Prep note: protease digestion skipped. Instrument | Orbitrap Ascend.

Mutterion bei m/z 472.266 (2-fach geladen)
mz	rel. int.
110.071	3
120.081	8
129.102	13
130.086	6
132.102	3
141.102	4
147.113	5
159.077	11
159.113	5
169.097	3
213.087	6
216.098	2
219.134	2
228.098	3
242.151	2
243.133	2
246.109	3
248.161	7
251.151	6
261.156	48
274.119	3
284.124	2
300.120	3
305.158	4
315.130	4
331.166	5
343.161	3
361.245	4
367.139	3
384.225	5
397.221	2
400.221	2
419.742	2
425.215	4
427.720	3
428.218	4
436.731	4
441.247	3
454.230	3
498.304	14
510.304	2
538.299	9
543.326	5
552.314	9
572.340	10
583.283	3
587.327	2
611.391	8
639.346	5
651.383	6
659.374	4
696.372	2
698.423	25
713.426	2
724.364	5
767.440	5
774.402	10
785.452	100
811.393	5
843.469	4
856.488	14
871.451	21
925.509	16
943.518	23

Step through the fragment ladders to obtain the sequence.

The uncharged mass of the precursor at m/z 472.266 (2+) is 942.517 Da.

We read the y series from the C-terminus, starting from water plus a proton (19.018):
y1 147.113: +128.095 = K
y2 248.161: +101.048 = T
y3 361.245: +113.084 = L/I
y4 498.304: +137.059 = H
y5 611.391: +113.087 = L/I
y6 698.423: +87.032 = S
y7 785.452: +87.029 = S
y8 856.488: +71.036 = A
Remaining mass between the last y ion and MH+: 87.04 = S

b-ion series, N-terminus onward, starting at 1.007 (a proton):
b2 159.077: +158.070 = a gap that fits A + S, or G + T (order open)
b3 246.109: +87.032 = S
b(n) 583.283: +337.174 = residues not identified by this step
b(n) 696.372: +113.089 = L/I
Going from the last b ion to the whole peptide (MH+ minus water): 229.14 = a gap that fits K + T (order open)

Result: SASSLHLTK, 942.513 Da (calculated). The mass differences alone cannot distinguish L from I.

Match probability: 99%
Peak annotations:
147.113	y1+ +K
248.161	y2+ +T
361.245	y3+ +L
498.304	y4+ +H
611.391	y5+ +L
698.423	y6+ +S
785.452	y7+ +S
856.488	y8+ +A
159.077	b2+ +SA
246.109	b3+ +S
583.283	b6+ +SLH
696.372	b7+ +L
129.102	y1-H2O+
130.086	y1-NH3+
767.440	y7-H2O+
384.225	y7-H2O++
419.742	y8-H2O++
228.098	b3-H2O+
315.130	b4-H2O+
428.218	b5-H2O+
943.518	precursor+
251.151	int LH
425.215	int SSLH
110.071	immonium H